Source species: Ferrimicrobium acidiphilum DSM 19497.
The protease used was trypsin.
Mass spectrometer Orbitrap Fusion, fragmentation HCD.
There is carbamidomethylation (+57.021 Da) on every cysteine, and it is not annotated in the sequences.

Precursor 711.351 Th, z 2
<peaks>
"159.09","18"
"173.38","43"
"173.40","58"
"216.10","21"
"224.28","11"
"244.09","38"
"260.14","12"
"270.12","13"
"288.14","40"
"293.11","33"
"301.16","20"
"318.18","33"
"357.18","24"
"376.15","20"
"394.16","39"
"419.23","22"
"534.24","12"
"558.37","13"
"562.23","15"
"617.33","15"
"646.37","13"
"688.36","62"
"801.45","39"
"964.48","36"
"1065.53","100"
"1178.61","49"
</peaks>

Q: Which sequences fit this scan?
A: NELTM(+31.99)IAEIAER
Reliability: probable

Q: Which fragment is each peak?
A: 617.33 (y5), 688.36 (y6), 801.45 (y7), 964.48 (y8), 1065.53 (y9), 1178.61 (y10), 244.09 (b2), 357.18 (b3), 216.10 (a2)

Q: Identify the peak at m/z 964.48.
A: m/z 964.48, ion y8, the last 8 residues (MIAEIAER), charge 1+.

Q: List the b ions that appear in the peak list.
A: b2 and b3.